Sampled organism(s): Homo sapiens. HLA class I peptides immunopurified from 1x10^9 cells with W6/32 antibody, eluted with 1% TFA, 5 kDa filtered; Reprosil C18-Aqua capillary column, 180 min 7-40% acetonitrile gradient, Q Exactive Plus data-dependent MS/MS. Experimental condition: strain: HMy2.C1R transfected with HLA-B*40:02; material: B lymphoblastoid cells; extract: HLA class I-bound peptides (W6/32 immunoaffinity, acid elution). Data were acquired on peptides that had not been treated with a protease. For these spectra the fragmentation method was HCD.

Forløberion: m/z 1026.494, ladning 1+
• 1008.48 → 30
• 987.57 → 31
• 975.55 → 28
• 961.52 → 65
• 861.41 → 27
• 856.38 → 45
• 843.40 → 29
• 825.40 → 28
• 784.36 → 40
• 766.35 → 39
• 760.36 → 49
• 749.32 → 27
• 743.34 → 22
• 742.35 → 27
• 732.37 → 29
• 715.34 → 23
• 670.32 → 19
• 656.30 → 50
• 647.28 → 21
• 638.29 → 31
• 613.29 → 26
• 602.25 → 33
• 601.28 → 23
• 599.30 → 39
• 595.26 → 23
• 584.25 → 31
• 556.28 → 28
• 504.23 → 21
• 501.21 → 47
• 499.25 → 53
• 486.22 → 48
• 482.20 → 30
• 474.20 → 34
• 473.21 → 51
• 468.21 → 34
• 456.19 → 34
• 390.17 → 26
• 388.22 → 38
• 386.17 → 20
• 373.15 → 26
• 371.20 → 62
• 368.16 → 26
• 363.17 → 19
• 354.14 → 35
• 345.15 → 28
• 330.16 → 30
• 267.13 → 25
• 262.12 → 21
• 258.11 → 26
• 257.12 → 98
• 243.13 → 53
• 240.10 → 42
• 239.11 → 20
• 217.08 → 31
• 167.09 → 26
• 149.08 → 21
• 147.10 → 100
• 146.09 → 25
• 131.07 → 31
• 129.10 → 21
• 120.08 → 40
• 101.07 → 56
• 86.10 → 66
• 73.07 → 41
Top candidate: IEQQGGFTF (prob. 0.99)
Mods: none
Molecular formula: C47H67N11O15
Explained intensity: 38%
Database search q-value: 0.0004
Protein: Importin-8 (IPO8, O15397)
Neutral mass: 1025.487 Da
Stretches of unproven order: I1-E2
Peak assignments: y2 at 267.13, y6 at 656.30, y7 at 784.36, b2 at 243.13, b3 at 371.20, b4 at 499.25, b5 at 556.28, b6 at 613.29, b7 at 760.36, b8 at 861.41, y6-H2O at 638.29, y7-H2O at 766.35, b7-H2O at 742.35, b7-NH3 at 743.34, b8-H2O at 843.40, a7 at 732.37, precursor-H2O at 1008.48, GGF internal at 262.12, GGFT internal at 363.17, EQQ-H2O internal at 368.16, EQQ internal at 386.17, imm. L/I at 86.10, imm. Q at 101.07, imm. F at 120.08